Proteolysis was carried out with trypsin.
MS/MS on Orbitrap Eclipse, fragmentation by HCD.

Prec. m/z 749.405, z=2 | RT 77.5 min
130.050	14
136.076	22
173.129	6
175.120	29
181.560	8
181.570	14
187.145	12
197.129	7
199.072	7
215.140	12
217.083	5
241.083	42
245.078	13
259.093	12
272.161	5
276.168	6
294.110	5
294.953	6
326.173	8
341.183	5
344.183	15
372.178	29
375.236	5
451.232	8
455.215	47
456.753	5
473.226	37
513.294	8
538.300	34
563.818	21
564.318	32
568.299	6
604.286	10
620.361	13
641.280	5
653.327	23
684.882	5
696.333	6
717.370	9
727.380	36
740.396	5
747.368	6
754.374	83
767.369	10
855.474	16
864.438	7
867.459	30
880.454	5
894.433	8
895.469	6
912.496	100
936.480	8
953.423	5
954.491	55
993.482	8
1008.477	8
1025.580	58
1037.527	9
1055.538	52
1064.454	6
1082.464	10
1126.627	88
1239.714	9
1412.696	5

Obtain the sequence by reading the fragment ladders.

Precursor m/z 749.405 at 2+ works out to 1496.795 Da neutral mass.

y series (read from the C-terminus; start 19.018, water plus a proton):
y1 175.120: +156.102 = R
y3 451.232: +276.112 = possibly E + F
y4 564.318: +113.086 = L/I
y5 727.380: +163.062 = Y
y6 855.474: +128.094 = K
y7 912.496: +57.022 = G
y8 1025.580: +113.084 = L/I
y9 1126.627: +101.047 = T
y10 1239.714: +113.087 = L/I
Gap between the last y ion and the whole peptide (MH+): 258.09 = perhaps E + E

The b series goes from the N-terminus, and its starting value is a proton (1.007):
b1 130.050: +129.043 = perhaps E
b2 259.093: +129.043 = E
b3 372.178: +113.085 = L/I
b4 473.226: +101.048 = T

These steps get as far as [129.043]ELTLGKYL[276.112]R, leaving the gaps open. L is written for L/I.

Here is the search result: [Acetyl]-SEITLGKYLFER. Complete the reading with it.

129.043 = [Acetyl]-S (calculated 129.043)
276.112 = FE (calculated 276.111)
The whole peptide comes to 1496.787 Da, against 1496.795 measured.

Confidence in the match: secure
Peaks accounted for: y7 (912.496), y9 (1126.627), y8 (1025.580), b4-H2O (455.215), b2-H2O (241.083), b4 (473.226), y5 (727.380), y4 (564.318), y1 (175.120), b3 (372.178), imm(Y) (136.076), y9 2+ (563.818), y6 (855.474), a3 (344.183), b1 (130.050), y10 2+ (620.361), int(IT) (215.140), b2 (259.093), int(IT-CO) (187.145), y10 (1239.714), y3 (451.232), y8 2+ (513.294), int(IT-H2O) (197.129), b5-H2O (568.299), y7-NH3 (895.469), y11 2+ (684.882), parent-H2O 2+ (740.396), int(TLG) (272.161), y7 2+ (456.753)